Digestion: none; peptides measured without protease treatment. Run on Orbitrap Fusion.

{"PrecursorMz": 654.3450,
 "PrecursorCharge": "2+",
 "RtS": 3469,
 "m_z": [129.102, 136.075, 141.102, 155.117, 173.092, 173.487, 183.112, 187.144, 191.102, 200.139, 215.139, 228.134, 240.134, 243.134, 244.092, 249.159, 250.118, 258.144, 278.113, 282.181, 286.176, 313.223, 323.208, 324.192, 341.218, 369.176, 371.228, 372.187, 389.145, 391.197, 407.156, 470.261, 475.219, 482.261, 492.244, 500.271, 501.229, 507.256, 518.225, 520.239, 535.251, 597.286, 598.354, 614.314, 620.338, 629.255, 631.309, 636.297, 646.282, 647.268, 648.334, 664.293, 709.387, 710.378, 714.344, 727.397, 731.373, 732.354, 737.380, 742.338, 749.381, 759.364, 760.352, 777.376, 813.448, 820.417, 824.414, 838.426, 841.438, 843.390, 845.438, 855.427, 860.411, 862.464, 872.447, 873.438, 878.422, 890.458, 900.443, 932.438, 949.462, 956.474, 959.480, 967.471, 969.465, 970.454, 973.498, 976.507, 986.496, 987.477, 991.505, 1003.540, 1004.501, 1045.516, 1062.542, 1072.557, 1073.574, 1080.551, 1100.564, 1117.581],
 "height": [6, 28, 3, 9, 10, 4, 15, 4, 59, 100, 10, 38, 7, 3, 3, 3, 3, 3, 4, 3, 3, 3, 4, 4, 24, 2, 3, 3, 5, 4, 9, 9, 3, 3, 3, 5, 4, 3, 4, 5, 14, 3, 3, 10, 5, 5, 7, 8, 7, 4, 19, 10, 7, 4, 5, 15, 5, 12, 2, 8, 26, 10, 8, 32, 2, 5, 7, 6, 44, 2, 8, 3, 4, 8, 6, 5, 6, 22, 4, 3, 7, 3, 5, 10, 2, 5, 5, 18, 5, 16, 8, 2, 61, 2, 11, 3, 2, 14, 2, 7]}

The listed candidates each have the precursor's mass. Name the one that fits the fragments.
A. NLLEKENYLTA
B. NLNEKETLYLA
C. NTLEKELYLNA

The answer is A. The number of matched b and y ions is 12 for A, 3 for B and 1 for C.

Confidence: 0.99
Annotated peaks:
Y immonium: 136.075
y2-H2O: 173.092
int. LT-CO: 187.144
y2: 191.102
a2: 200.139
int. LT: 215.139
b2: 228.134
int. EK-H2O: 240.134
int. LE: 243.134
int. EN: 244.092
int. NY-CO: 250.118
int. EK: 258.144
int. NY: 278.113
y3-H2O: 286.176
a3: 313.223
b3-H2O: 323.208
b3-NH3: 324.192
b3: 341.218
int. LEK: 371.228
int. KEN: 372.187
int. ENY-H2O: 389.145
int. NYL: 391.197
int. ENY: 407.156
b4: 470.261
int. NYLT: 492.244
int. LEKE: 500.271
int. EKEN: 501.229
int. ENYL: 520.239
int. KENY: 535.251
b5: 598.354
b6-H2O: 709.387
b6: 727.397
a7: 813.448
y7-H2O: 820.417
b7-NH3: 824.414
y7: 838.426
b7: 841.438
y8-H2O: 949.462
y8: 967.471
a8: 976.507
b8-H2O: 986.496
b8-NH3: 987.477
b8: 1004.501
y9-H2O: 1062.542
y9: 1080.551
b9-NH3: 1100.564
b9: 1117.581